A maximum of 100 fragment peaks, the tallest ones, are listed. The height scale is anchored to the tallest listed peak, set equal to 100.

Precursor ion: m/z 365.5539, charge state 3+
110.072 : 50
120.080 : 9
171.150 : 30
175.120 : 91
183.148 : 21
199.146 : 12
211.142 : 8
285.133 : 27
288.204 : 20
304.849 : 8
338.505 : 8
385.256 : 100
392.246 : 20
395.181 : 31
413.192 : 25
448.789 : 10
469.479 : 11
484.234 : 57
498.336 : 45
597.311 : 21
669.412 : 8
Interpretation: HFQAILPLR
Confidence: 99%
PTMs: none; Molecular formula: C52H83N15O11; Mass error: +0.2 ppm; Explained intensity: 82%; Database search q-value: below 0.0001; Organism: Bacillus subtilis; Residues whose order the peaks leave open: H1-F2
Fragment assignments: immonium H at 110.072; immonium F at 120.080; y1 at 175.120; internal LP-CO at 183.148; internal LP at 211.142; b2 at 285.133; y2 at 288.204; y3 at 385.256; b3-H2O at 395.181; b3 at 413.192; b4 at 484.234; y4 at 498.336; b5 at 597.311

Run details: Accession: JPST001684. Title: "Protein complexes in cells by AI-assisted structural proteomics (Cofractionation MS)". The sample was obtained from Bacillus subtilis subsp. subtilis str. 168. Experimental condition: strain: 168. Proteins were proteolysed with trypsin. The peptides were measured on Q Exactive.